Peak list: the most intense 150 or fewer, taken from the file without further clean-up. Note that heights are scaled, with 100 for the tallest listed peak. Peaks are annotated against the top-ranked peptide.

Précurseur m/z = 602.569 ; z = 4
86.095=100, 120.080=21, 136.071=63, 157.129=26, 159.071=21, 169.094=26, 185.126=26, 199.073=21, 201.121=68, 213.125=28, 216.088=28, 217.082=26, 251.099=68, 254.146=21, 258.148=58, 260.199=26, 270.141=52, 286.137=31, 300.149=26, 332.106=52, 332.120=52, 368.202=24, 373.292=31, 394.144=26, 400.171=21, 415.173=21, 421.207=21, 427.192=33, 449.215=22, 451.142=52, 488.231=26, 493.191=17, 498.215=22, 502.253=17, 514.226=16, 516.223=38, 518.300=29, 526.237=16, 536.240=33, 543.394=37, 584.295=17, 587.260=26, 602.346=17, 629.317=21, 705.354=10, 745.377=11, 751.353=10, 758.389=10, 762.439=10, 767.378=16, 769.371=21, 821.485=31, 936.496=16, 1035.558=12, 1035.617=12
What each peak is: 86.095 is L/I immonium | 332.106 is internal TDD | 451.142 is internal DYDG | 516.223 is b5 | 543.394 is y5 | 286.137 is internal DGI | 821.485 is y7 | 185.126 is b2 | 260.199 is y2 | 488.231 is a5 | 498.215 is b5-H2O | 629.317 is b6 | 769.371 is b8-H2O | 493.191 is internal VDYD | 936.496 is y8 | 1035.558 is y9
Possible peptides:
1. AITDDIASLSAVSQVDYDGIILK, 0.90
Modified residues: none; Formula: C106H175N25O38; Calculated mass: 2406.2530 Da; Order not fixed by the main ion series: A1-I2, T3-D5, A7-Q14, Y17-D18, G19-I21, L22-K23

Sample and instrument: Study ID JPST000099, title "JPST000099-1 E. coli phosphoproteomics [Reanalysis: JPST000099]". Species of origin: Escherichia coli. Recorded for this sample: extract: phosphopeptide enrichment. Digestion enzyme: trypsin. Spectra were acquired on TripleTOF 5600.